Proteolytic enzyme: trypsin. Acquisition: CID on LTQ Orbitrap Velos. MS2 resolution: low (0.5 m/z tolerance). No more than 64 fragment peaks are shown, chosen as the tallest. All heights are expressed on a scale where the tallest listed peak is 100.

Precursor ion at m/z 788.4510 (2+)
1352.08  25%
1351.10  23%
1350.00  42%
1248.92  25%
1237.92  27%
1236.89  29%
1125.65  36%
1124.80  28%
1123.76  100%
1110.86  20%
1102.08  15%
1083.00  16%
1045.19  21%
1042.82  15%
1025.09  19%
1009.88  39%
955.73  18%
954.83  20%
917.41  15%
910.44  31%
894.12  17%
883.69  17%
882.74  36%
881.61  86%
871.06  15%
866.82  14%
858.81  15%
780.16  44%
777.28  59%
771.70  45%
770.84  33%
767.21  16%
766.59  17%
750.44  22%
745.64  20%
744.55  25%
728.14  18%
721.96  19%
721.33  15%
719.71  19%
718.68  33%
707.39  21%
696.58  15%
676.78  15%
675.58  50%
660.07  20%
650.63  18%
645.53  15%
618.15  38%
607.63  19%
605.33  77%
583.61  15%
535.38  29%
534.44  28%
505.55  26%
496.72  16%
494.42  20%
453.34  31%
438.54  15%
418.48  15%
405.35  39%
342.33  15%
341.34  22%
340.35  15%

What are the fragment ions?
405.35 [y3], 534.44 [y4], 605.33 [y5], 718.68 [y6], 881.61 [y7], 1009.88 [y8], 505.55 [y8 2+], 1123.76 [y9], 1236.89 [y10], 1350.00 [y11], 675.58 [y11 2+], 340.35 [b3], 453.34 [b4], 858.81 [b7], 1042.82 [b9], 954.83 [b8-NH3], 719.71 [y6 isotope], 882.74 [y7 isotope], 1124.80 [y9 isotope], 1237.92 [y10 isotope], 1351.10 [y11 isotope]

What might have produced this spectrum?
IILINQYIAEMVR (confidence 99%)

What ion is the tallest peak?
m/z 1123.76 = y9; the last 9 residues (NQYIAEMVR), charge 1+.

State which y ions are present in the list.
y3, y4, y5, y6, y7, y8, y9, y10 and y11.